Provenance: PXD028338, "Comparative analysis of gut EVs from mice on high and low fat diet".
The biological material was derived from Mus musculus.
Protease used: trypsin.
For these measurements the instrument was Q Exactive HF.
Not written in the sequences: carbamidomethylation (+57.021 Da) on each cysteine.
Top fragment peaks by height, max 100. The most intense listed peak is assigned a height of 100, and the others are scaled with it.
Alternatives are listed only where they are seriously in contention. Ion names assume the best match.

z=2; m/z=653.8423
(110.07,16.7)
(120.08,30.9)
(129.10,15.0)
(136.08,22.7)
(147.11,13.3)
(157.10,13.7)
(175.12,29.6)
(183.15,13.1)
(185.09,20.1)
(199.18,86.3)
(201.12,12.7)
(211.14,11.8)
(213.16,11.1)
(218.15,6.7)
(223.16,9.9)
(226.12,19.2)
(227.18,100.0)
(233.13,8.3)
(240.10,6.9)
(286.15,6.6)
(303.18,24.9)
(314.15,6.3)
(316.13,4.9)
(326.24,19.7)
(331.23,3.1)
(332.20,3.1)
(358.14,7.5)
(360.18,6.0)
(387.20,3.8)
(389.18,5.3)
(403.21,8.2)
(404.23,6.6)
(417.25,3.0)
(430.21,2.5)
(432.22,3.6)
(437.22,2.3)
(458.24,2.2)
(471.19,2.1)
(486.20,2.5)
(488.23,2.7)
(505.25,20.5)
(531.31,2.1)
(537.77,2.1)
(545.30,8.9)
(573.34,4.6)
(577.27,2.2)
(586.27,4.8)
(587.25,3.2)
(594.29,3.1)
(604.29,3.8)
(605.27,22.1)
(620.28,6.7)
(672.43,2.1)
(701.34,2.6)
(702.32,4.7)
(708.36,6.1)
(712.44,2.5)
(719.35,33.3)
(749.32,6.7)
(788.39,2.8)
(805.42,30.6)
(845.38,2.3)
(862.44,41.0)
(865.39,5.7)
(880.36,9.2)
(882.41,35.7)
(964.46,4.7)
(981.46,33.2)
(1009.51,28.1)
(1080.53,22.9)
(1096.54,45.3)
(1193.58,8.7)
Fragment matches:
y1	175.12
y2	303.18
y3	432.22
y4	545.30
y5	708.36
y6	805.42
y6++	403.21
y7	862.44
y8	1009.51
y9	1096.54
b2	211.14
y2-NH3	286.15
y6-NH3	788.39
a2	183.15
int. PSFG	389.18
imm. F	120.08
imm. Y	136.08
Candidate peptides:
1. LPSFGPYLEQR (prob. 99%)
PTMs: none
Precursor mass error: -1.3 ppm
Backbone bonds with an ion: 9 of 10
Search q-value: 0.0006
Protein's organism: Mus musculus
Residues the ladder does not order: L1-P2